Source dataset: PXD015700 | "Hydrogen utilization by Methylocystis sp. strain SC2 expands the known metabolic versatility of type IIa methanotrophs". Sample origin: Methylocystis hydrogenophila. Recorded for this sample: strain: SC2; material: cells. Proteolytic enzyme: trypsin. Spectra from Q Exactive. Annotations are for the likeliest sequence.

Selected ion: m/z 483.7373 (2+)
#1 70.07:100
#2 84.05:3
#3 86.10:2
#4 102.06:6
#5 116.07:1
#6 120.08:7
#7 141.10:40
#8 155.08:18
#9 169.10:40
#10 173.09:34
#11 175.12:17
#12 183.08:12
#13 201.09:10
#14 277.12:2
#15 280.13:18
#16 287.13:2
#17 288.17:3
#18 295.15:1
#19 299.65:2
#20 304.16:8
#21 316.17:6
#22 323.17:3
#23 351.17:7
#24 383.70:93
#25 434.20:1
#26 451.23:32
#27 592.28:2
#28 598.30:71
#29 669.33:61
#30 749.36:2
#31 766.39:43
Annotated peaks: 175.12 = y1, 304.16 = y2, 451.23 = y3, 598.30 = y4, 299.65 = y4++, 669.33 = y5, 766.39 = y6, 383.70 = y6++, 201.09 = b2, 287.13 = y2-NH3, 434.20 = y3-NH3, 749.36 = y6-NH3, 183.08 = b2-H2O, 280.13 = b3-H2O, 351.17 = b4-H2O, 102.06 = a1, 173.09 = a2, 141.10 = internal AP-CO, 169.10 = internal AP, 277.12 = internal FE, 295.15 = internal FF, 316.17 = internal PAF, 592.28 = internal PAFFE, 70.07 = P immonium, 84.05 = E-H2O immonium, 120.08 = F immonium
Candidate: EAPAFFER (confident)
Modified residues: none; Molecular formula: C45H63N11O13; Theoretical neutral mass: 965.4607 Da; Error: -0.7 ppm; Explained intensity: 96%; Backbone bonds with an ion: 6 of 7; Observed mass: 965.460 Da